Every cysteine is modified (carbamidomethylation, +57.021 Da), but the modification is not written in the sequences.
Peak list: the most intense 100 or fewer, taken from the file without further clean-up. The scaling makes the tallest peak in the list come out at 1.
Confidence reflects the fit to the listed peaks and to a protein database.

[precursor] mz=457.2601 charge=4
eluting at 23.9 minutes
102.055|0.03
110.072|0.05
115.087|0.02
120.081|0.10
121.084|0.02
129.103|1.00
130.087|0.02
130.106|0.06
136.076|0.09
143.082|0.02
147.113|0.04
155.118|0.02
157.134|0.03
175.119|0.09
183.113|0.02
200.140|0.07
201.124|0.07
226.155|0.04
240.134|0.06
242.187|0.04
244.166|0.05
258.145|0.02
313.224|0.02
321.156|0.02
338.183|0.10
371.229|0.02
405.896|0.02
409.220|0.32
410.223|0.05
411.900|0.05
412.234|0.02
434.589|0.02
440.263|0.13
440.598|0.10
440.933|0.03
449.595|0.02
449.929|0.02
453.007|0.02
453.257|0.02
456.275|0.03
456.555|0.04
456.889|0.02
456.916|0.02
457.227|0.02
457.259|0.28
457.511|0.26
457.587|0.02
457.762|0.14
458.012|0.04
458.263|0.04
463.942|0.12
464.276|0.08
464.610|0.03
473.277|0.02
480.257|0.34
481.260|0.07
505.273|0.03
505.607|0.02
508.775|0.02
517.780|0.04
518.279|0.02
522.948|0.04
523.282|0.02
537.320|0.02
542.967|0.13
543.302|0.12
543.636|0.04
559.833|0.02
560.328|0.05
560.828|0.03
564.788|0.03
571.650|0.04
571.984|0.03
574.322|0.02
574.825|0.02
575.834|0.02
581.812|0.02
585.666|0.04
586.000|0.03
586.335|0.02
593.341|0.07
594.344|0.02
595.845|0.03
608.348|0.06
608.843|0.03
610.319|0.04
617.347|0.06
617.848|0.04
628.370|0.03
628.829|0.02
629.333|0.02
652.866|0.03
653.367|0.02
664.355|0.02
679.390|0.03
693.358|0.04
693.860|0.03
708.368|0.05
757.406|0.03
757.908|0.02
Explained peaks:
y1	175.119
y2	338.183
y3	409.220
y4	480.257
y5	593.341
y6	708.368
y9^2+	564.788
y11^2+	693.358
y12^2+	757.406
y12^3+	505.273
y13^3+	542.967
y14^3+	585.666
b2	200.140
b3	313.224
b9^2+	559.833
b10^2+	617.347
b10^3+	411.900
b11^3+	449.595
b12^3+	473.277
y2-17	321.156
b2-17	183.113
prec-17^4+	453.007
prec^4+	457.259
AA-28 internal	115.087
AA internal	143.082
KE-18 internal	240.134
KL internal	242.187
KE internal	258.145
LKE internal	371.229
Imm-E	102.055
Imm-Y	136.076
y3 iso1	410.223
b10^3+ iso1	412.234
b11^3+ iso1	449.929
prec-17^4+ iso1	453.257
prec^4+ iso1	457.511
prec^4+ iso2	457.762
prec^4+ iso3	458.012
y4 iso1	481.260
y12^3+ iso1	505.607
y13^3+ iso1	543.302
y13^3+ iso2	543.636
y14^3+ iso1	586.000
y14^3+ iso2	586.335
y5 iso1	594.344
b10^2+ iso1	617.848
y11^2+ iso1	693.860
y12^2+ iso1	757.908
Peptide call: AKLKEKYEKDIAAYR
P(correct): 99%
PTMs: none
Formula: C83H136N22O24
Explained intensity: 52%
Measured neutral mass: 1825.011 Da

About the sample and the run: Organism(s): Homo sapiens. Conditions of this sample: strain: K562; material: cytoplasmic fraction; extract: total protein; method: nanoLC-MS/MS Q Exactive Plus, data-dependent; fraction: unfractionated. The method of fragmentation was HCD.